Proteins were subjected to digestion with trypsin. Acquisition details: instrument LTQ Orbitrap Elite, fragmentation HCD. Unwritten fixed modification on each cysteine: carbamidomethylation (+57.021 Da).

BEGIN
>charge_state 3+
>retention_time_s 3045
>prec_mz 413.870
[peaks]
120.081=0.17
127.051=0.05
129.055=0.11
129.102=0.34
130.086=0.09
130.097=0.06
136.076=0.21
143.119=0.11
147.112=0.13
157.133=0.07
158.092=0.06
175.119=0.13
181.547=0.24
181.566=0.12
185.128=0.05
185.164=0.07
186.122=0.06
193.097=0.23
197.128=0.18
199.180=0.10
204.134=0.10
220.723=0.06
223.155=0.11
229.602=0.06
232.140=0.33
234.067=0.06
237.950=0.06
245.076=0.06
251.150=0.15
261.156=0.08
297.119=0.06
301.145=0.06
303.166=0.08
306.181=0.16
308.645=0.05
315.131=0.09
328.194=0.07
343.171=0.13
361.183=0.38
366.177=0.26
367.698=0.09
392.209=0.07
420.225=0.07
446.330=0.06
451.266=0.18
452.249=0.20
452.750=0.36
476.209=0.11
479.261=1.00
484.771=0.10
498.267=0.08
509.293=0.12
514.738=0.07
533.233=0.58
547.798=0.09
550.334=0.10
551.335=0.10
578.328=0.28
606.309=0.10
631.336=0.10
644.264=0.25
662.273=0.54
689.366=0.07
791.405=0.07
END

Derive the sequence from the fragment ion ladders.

The precursor has m/z 413.870 and charge 3+, which gives a neutral mass of 1238.588 Da.

y ladder as read from the C-terminus, with water plus a proton (19.018) as the base:
y1 175.119: +156.101 = R
y2 232.140: +57.021 = G
y3 361.183: +129.043 = E
y4 476.209: +115.026 = D
y5 533.233: +57.024 = G
y6 662.273: +129.040 = E
Remaining mass between the last y ion and MH+: 577.32 = a stretch of undetermined residues

With a proton (1.007) as the starting point, the b ladder from the N-terminus reads:
b2 251.150: +250.143 = tentatively H + L/I, order unknown
b3 366.177: +115.027 = D
b4 479.261: +113.084 = L/I
b5 578.328: +99.067 = V

The steps fix <250.143>DLVEGDEGR, where a mass stands for residues that they leave open. L = Leu or Ile.

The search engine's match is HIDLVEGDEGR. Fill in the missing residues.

Gap 250.143 -> HI (250.143)
Its calculated mass is 1238.589 Da, and the precursor gives 1238.588.

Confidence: very strong, 99%
Assigned peaks:
158.09,y1-17
175.12,y1
223.16,a2
229.60,y4-18(2+)
232.14,y2
245.08,internal DE
251.15,b2
343.17,y3-18
361.18,y3
366.18,b3
451.27,a4
476.21,y4
479.26,b4
533.23,y5
550.33,a5
578.33,b5
644.26,y6-18
662.27,y6
689.37,b6-18